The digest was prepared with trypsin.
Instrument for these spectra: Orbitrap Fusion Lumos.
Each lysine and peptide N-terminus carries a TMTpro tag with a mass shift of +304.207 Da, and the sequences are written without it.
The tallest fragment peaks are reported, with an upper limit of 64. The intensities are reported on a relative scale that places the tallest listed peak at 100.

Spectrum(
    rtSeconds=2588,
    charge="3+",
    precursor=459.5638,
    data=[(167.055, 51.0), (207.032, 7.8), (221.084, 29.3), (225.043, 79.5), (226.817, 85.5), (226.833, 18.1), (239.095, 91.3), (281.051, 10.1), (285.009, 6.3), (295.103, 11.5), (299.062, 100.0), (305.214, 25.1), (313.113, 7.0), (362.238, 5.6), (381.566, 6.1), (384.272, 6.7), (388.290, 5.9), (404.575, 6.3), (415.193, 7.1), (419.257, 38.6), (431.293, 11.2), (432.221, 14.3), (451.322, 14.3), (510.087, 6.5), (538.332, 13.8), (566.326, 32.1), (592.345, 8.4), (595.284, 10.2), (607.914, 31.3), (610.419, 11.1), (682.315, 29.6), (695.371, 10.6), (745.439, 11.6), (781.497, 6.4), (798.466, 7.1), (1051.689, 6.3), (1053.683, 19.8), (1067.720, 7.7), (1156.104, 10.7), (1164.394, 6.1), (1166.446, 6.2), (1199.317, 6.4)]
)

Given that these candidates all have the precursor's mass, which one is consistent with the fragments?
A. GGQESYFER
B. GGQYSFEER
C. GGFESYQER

The answer is C. Matched b and y ions: 2 for A, 2 for B and 7 for C.

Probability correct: 0.99
Fragment assignments:
ion	m/z
b2	419.257
b3	566.326
y5	682.315
tag ion	305.214
y3	432.221
a3	538.332
b4	695.371
y4	595.284
y3-NH3	415.193
b1	362.238